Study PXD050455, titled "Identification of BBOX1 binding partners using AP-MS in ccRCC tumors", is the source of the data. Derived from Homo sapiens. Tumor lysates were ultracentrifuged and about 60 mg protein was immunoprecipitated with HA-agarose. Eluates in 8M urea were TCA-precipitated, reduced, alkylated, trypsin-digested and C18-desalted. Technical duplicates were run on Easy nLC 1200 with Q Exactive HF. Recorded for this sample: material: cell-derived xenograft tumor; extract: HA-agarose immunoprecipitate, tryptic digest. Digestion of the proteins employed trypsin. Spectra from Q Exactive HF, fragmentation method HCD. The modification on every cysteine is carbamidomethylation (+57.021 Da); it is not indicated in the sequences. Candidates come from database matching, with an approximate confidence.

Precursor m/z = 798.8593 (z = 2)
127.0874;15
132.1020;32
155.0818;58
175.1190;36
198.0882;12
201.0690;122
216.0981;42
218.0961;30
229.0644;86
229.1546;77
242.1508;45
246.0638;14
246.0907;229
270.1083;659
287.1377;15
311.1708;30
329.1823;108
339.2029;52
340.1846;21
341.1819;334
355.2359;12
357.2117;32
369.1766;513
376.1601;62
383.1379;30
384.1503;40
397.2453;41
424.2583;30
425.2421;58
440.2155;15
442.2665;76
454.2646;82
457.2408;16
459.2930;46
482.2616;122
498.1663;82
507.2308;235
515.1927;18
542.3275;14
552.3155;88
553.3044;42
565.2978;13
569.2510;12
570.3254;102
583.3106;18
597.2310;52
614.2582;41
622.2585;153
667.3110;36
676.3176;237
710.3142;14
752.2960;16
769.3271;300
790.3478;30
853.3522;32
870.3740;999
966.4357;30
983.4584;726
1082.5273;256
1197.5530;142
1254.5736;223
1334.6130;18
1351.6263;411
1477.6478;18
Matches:
1. MNPGDVITFDNW[Dioxidation]R (prob. 90%)
Chemical formula: C69H101N19O23S
Share of listed intensity explained: 79%
Bond coverage: 10 of 12
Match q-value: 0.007
Protein: Gamma-butyrobetaine dioxygenase (BBOX1, O75936)
Location: 332-344
Protein's organism: Homo sapiens
Stretches of unproven order: M1-N2, N11-W12
Fragment matches: {"127.0874": "internal PG-CO", "155.0818": "internal PG", "175.1190": "y(1)", "218.0961": "a(2)", "229.0644": "b(2)-NH3", "246.0907": "b(2)", "270.1083": "internal PGD", "369.1766": "internal PGDV", "376.1601": "y(2)-NH3", "383.1379": "b(4)-NH3", "384.1503": "internal NPGD", "482.2616": "internal PGDVI", "498.1663": "b(5)-NH3", "507.2308": "y(3)", "515.1927": "b(5)", "583.3106": "internal PGDVIT", "597.2310": "b(6)-NH3", "614.2582": "b(6)", "622.2585": "y(4)", "667.3110": "y(11)-H2O++", "676.3176": "y(11)++", "710.3142": "b(7)-NH3", "752.2960": "y(5)-NH3", "769.3271": "y(5)", "790.3478": "prec-NH3++", "853.3522": "y(6)-NH3", "870.3740": "y(6)", "966.4357": "y(7)-NH3", "983.4584": "y(7)", "1082.5273": "y(8)", "1197.5530": "y(9)", "1254.5736": "y(10)", "1334.6130": "y(11)-NH3", "1351.6263": "y(11)"}